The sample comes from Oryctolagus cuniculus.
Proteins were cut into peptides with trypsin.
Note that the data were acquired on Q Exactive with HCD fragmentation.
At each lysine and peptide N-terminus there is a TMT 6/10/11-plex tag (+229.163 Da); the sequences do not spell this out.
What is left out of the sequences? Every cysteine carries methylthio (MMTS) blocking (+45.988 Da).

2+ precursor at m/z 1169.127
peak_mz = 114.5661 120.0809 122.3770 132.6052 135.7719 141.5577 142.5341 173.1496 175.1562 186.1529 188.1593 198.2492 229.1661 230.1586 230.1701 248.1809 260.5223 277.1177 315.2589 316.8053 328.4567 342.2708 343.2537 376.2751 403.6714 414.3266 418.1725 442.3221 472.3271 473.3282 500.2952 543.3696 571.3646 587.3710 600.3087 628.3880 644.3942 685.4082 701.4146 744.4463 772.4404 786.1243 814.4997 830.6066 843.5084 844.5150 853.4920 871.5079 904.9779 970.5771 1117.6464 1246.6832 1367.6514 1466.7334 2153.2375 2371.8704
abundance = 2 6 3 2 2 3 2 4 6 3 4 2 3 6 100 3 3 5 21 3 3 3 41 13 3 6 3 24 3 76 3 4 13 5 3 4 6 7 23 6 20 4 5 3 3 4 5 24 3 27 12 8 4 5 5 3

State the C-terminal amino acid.
K = lysine.

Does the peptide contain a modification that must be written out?
No modification to report.

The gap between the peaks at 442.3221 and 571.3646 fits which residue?
Gap of 129.0425 observed, consistent with residue mass 129.0426 for glutamate (E).

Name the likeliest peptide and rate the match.
LVEGGSVVFECQIGGNPK
Confidence: firm
Other contenders: none

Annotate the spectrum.
376.2751 is y1, 473.3282 is y2, 587.3710 is y3, 644.3942 is y4, 701.4146 is y5, 814.4997 is y6, 1466.7334 is y11, 343.2537 is b1, 442.3221 is b2, 571.3646 is b3, 628.3880 is b4, 685.4082 is b5, 772.4404 is b6, 871.5079 is b7, 970.5771 is b8, 1117.6464 is b9, 1246.6832 is b10, 853.4920 is b7-H2O, 315.2589 is a1, 414.3266 is a2, 543.3696 is a3, 744.4463 is a6, 843.5084 is a7, 277.1177 is int. FE, 120.0809 is Imm-F, 230.1701 is intact tag

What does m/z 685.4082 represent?
The ion observed at m/z 685.4082 is b5. It represents the first 5 residues (LVEGG), charge 1+.

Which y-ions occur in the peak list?
y1, y2, y3, y4, y5, y6 and y11.